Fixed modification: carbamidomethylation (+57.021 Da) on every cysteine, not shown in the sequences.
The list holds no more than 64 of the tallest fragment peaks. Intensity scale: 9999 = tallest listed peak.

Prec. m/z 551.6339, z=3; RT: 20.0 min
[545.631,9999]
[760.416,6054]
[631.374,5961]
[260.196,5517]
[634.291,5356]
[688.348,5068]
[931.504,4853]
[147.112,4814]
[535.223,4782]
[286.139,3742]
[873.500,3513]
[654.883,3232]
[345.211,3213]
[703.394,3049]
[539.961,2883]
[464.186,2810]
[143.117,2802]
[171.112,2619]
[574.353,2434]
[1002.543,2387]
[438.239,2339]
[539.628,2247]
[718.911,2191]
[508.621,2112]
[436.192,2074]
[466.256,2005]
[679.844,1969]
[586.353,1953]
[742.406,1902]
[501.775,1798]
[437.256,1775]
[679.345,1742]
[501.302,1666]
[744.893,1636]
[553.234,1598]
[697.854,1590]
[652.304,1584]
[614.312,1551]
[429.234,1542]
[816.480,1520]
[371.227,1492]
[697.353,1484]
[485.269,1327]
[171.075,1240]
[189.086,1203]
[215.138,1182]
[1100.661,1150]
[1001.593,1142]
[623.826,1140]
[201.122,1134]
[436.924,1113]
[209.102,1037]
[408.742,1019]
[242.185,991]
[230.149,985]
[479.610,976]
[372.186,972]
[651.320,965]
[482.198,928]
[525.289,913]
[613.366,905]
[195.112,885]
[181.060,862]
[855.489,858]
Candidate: ESGAHAVKLEGGKEIK
Match confidence: 0.99
Other candidates: none
Modifications: none; Molecular formula: C71H121N21O24; Calculated mass: 1651.8893 Da; Explained intensity: 64%; Bonds covered: 12 of 15; Taxon: Flavobacterium johnsoniae; Observed mass: 1651.880 Da
Fragment ions: 545.631 -> parent-H2O+++ | 760.416 -> y7 | 631.374 -> y6 | 260.196 -> y2 | 634.291 -> b7-H2O | 688.348 -> b14-H2O++ | 147.112 -> y1 | 535.223 -> b6-H2O | 873.500 -> y8 | 654.883 -> y12++ | 464.186 -> b5-H2O | 574.353 -> y5 | 438.239 -> b9-H2O++ | 718.911 -> y14++ | 508.621 -> y15+++ | 586.353 -> y11++ | 742.406 -> y7-H2O | 437.256 -> y8++ | 501.302 -> y9++ | 744.893 -> b15-H2O++ | 553.234 -> b6 | 697.854 -> b14++ 13C | 652.304 -> b7 | 371.227 -> y3-H2O | 697.353 -> b14++ | 189.086 -> a2 | 1100.661 -> y10 | 1001.593 -> y9 | 623.826 -> b13-H2O++ | 209.102 -> internal AH | 242.185 -> y2-H2O | 479.610 -> y14+++ | 372.186 -> internal EGGK | 482.198 -> b5 | 613.366 -> y6-H2O | 855.489 -> y8-H2O
Likely also present: VADLETKPTK, 2+, precursor 551.31. Ions: 171.112 -> b2 | 286.139 -> b3 | 345.211 -> y3 | 703.394 -> y6 | 816.480 -> y7 | 931.504 -> y8 | 1002.543 -> y9

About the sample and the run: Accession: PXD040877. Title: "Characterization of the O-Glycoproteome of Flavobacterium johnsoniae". Taxonomy: Flavobacterium johnsoniae UW101. Proteins were cut into peptides with trypsin. Spectrometer: Orbitrap Fusion Lumos.